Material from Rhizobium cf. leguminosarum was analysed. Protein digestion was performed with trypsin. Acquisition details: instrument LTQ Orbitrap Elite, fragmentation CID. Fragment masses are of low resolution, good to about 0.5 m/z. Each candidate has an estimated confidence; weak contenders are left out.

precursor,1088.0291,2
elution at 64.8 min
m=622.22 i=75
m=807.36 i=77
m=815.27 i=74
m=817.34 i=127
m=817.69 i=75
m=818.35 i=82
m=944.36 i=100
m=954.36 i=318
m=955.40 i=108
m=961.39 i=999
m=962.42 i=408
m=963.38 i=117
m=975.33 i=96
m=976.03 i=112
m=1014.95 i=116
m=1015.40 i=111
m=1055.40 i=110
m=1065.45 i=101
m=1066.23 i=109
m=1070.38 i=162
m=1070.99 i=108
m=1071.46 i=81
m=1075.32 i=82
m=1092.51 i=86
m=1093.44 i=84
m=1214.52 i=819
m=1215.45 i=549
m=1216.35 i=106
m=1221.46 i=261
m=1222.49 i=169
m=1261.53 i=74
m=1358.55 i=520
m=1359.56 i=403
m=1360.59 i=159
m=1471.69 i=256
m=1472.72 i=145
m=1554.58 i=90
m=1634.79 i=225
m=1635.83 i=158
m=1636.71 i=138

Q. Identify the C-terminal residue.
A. Lysine (K)

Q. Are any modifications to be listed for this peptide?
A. Modifications to report: none.

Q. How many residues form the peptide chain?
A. Length: 20 residues.

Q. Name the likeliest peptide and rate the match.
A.
1. GPASEVYLHEMPGGQFTNLK (0.99)

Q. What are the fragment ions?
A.
m/z 622.22: y5
m/z 807.36: y7
m/z 961.39: y9
m/z 1092.51: y10
m/z 1221.46: y11
m/z 1358.55: y12
m/z 1471.69: y13
m/z 1634.79: y14
m/z 817.69: y14²⁺
m/z 975.33: y17²⁺
m/z 817.34: b8
m/z 954.36: b9
m/z 1214.52: b11
m/z 1014.95: b19²⁺
m/z 944.36: y9-NH3
m/z 1065.45: b10-H2O
m/z 1055.40: a10
m/z 955.40: b9+i
m/z 962.42: y9+i
m/z 1215.45: b11+i
m/z 1222.49: y11+i
m/z 1359.56: y12+i
m/z 1472.72: y13+i
m/z 1635.83: y14+i

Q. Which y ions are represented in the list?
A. y5, y7, y9, y10, y11, y12, y13, y14 and y17.